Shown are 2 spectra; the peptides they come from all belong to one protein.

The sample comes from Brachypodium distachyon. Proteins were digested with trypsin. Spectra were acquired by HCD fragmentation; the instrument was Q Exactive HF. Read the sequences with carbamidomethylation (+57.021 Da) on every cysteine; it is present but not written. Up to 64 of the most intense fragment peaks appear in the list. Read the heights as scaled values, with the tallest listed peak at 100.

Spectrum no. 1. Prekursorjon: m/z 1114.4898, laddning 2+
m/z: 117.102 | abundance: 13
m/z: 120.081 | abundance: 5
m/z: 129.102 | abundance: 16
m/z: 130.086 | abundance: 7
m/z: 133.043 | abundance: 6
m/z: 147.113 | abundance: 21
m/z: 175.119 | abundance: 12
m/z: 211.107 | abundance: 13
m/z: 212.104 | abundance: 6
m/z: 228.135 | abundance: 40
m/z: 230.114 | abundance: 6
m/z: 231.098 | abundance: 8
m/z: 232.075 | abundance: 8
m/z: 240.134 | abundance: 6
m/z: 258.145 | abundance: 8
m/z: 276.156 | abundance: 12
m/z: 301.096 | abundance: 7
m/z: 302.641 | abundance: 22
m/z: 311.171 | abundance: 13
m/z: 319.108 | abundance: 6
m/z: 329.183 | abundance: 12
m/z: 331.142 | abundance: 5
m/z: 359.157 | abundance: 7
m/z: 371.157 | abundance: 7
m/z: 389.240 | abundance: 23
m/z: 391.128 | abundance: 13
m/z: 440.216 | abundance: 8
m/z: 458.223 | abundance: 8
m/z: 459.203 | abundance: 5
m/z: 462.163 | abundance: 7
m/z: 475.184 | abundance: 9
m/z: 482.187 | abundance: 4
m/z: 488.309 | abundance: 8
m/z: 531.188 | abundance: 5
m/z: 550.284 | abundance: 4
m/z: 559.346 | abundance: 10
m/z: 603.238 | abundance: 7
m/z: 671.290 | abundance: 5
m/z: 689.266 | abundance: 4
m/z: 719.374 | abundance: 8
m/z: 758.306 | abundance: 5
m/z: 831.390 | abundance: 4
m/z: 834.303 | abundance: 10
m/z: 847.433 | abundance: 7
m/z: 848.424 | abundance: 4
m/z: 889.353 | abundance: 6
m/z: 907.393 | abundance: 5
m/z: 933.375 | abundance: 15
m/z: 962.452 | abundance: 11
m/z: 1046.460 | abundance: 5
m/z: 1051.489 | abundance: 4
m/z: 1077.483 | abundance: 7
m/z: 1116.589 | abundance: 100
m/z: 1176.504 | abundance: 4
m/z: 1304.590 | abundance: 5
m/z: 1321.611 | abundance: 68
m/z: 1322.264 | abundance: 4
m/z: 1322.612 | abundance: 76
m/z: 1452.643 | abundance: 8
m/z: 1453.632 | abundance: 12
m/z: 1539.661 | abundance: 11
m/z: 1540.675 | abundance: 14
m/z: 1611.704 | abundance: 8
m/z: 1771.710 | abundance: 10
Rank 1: VQTECASMPFDDQCAVLEK (99%)
Fragment matches: 120.081 is Imm-F | 129.102 is y1-18 | 130.086 is y1-17 | 133.043 is Imm-C(cam) | 147.113 is y1 | 211.107 is b2-17 | 212.104 is internal-QT-18 | 228.135 is b2 | 230.114 is internal-QT | 231.098 is internal-TE | 232.075 is internal-CA | 258.145 is y2-18 | 276.156 is y2 | 301.096 is internal-CAS-18 | 311.171 is b3-18 | 319.108 is internal-CAS | 329.183 is b3 | 331.142 is internal-CAV | 359.157 is internal-QTE | 389.240 is y3 | 391.128 is internal-TEC | 440.216 is b4-18 | 458.223 is b4 | 459.203 is internal-QCAV | 462.163 is internal-TECA | 475.184 is internal-PFDD | 488.309 is y4 | 559.346 is y5 | 603.238 is internal-PFDDQ | 671.290 is b6-18 | 719.374 is y6 | 758.306 is b7-18 | 847.433 is y7 | 889.353 is b8-18 | 962.452 is y8 | 1077.483 is y9 | 1304.590 is y11-17 | 1321.611 is y11 | 1322.612 is y11 13C | 1452.643 is y12

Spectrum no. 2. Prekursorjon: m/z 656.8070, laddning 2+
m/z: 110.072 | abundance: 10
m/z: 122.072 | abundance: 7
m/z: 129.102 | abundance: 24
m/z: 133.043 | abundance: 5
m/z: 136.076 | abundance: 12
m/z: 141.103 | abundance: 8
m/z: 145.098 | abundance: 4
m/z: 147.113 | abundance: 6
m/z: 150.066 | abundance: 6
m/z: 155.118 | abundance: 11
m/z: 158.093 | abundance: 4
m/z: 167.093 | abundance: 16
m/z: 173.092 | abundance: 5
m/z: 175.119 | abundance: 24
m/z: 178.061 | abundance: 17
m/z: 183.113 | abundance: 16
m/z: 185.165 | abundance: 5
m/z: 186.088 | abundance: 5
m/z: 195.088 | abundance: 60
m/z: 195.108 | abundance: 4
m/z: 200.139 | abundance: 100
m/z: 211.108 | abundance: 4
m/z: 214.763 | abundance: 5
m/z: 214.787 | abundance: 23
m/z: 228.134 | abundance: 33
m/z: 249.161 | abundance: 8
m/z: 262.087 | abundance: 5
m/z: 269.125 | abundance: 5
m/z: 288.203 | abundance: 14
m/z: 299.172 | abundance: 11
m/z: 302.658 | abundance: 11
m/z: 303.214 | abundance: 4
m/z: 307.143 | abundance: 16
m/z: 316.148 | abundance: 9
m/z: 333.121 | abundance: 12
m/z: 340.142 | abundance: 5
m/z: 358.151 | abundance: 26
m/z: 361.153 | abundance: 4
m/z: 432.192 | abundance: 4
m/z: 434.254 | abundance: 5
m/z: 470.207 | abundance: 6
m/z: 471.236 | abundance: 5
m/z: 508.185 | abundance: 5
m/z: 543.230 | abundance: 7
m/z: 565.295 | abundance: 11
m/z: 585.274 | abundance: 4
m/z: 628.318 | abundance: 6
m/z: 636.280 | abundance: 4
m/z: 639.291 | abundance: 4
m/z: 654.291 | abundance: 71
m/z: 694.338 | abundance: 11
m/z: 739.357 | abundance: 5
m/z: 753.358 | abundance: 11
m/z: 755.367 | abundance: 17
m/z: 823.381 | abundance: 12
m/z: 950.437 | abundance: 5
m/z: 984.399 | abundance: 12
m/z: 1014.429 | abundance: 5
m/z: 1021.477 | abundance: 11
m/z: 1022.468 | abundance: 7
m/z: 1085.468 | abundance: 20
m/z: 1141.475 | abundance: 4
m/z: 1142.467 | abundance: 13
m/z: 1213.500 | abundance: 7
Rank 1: NIANM(ox)VPSYCK (99%)
Fragment matches: 129.102 is y1-18 | 133.043 is Imm-C(cam) | 136.076 is Imm-Y | 147.113 is y1 | 200.139 is a2 | 211.108 is b2-17 | 228.134 is b2 | 299.172 is b3 | 307.143 is y2 | 333.121 is internal-ANM(ox) | 361.153 is internal-NM(ox)V | 432.192 is internal-ANM(ox)V | 470.207 is y3 | 508.185 is internal-PSYC | 636.280 is y5-18 | 654.291 is y5 | 753.358 is y6 | 950.437 is y8-64 | 1014.429 is y8 | 1021.477 is y9-64 | 1085.468 is y9

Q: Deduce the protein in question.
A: Carbonic anhydrase (LOC100834303, A0A0Q3GCH7).

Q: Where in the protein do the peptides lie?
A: NIANMVPSYCK (140-150), VQTECASMPFDDQCAVLEK (214-232).

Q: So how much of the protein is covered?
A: A total of 30 of 276 residues (11%).